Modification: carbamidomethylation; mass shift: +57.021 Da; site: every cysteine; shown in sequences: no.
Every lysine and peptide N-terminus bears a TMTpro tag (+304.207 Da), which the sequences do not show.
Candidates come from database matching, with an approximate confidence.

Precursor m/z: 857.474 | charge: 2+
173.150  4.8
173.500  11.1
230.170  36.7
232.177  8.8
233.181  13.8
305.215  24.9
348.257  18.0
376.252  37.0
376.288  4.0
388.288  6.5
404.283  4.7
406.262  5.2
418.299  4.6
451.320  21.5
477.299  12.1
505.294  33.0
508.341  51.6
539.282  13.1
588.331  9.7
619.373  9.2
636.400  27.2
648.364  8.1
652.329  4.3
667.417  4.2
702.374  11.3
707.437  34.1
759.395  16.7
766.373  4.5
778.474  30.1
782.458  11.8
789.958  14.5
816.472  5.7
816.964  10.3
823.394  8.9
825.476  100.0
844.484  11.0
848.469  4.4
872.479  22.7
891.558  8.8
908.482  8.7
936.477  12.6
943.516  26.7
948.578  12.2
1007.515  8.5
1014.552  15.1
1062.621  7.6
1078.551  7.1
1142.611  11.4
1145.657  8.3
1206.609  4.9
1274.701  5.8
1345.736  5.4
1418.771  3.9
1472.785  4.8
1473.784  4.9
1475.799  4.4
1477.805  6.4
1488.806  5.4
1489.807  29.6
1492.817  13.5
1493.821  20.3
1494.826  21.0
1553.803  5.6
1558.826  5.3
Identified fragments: whole tag (305.215) | a(1) (348.257) | b(1) (376.252) | y(1) (451.320) | a(2) (477.299) | b(2) (505.294) | y(2) (508.341) | b(3)-CH4SO (588.331) | y(3)-NH3 (619.373) | y(3) (636.400) | b(3) (652.329) | b(4)-CH4SO (702.374) | y(4) (707.437) | b(5)-CH4SO (759.395) | b(4) (766.373) | y(5) (778.474) | b(5) (823.394) | prec-CH4SO(2+) (825.476) | prec-H2O(2+) (848.469) | b(6)-CH4SO (872.479) | y(6) (891.558) | a(6) (908.482) | b(6) (936.477) | b(7)-CH4SO (943.516) | y(7) (948.578) | b(7) (1007.515) | b(8)-CH4SO (1014.552) | y(8) (1062.621) | b(8) (1078.551) | b(9)-CH4SO (1142.611) | y(9)-CH4SO (1145.657) | b(9) (1206.609) | y(10)-CH4SO (1274.701)
Putative peptide: AEM(+15.99)NGLAAQGK - 99%
Formula: C60[13C]14H126N16[15N]4O23S
Monoisotopic mass: 1712.9377 Da
Bonds covered: 10 of 10
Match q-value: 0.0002
Source protein: Fructose-bisphosphate aldolase C (Aldoc, P09117)
Precursor neutral mass: 1712.933 Da

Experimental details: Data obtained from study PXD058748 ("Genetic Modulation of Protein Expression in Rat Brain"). Source species: Rattus norvegicus. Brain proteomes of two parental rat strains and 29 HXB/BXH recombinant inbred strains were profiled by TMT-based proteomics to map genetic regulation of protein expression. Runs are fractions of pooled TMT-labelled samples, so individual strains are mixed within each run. Sample details: material: whole brain. Digestion protease: trypsin. For these measurements the instrument was Orbitrap Fusion and fragmentation was done by HCD.